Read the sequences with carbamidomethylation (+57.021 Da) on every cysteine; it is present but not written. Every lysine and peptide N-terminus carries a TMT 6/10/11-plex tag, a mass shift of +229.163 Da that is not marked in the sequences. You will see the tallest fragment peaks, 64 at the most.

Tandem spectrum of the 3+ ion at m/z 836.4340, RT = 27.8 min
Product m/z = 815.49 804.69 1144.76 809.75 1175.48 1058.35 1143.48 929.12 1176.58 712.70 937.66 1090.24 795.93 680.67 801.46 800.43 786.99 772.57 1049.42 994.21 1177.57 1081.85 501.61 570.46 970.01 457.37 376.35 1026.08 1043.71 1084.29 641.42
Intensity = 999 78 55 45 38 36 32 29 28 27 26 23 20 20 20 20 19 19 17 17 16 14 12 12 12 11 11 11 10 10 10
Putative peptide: VQIAANEETQEREEQM(+15.99)K, probability 90%
Mods: oxidation on M16 | Theoretical neutral mass: 2506.2739 Da | Intensity explained: 5% | Backbone bonds with an ion: 2 of 16 | Source protein: Nuclear autoantigenic sperm protein (NASP, P49321) | Protein positions: 456-472 | Observed mass: 2506.280 Da
Fragment assignments:
m/z 929.12: b14(2+)
m/z 937.66: b7-18
m/z 1090.24: y16(2+)

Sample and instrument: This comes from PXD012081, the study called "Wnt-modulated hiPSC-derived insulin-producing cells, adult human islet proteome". The sample was sourced from Homo sapiens. The study tests whether modulating Wnt signalling (WNT3A, WNT4, WNT5A, WNT5B, WNT5A plus WNT5B, or the tankyrase inhibitor G007-LK) helps hiPSC-derived stage 7 insulin-producing cells mature toward adult human islets. Cells from three hiPSC lines at stages S6, S7 day 7, S7 day 14 and Wnt-modulated S7 cells, together with pooled adult human islets, were compared by TMT 11-plex global proteomics. Each LC-MS run is one basic-pH fraction of a multiplexed pool, so each run holds all conditions. Cells and islets lysed, FASP digestion, TMT 11-plex labelling, offline basic pH reversed-phase fractionation into 12 fractions; nanoLC (Accucore C18, 2.5 h gradient) on Orbitrap Fusion with multi-notch SPS-MS3 quantification. Peptides were generated by digestion with trypsin. The measurements used Orbitrap Fusion as the mass spectrometer and CID for fragmentation. Expect fragment mass errors of up to 0.5 m/z.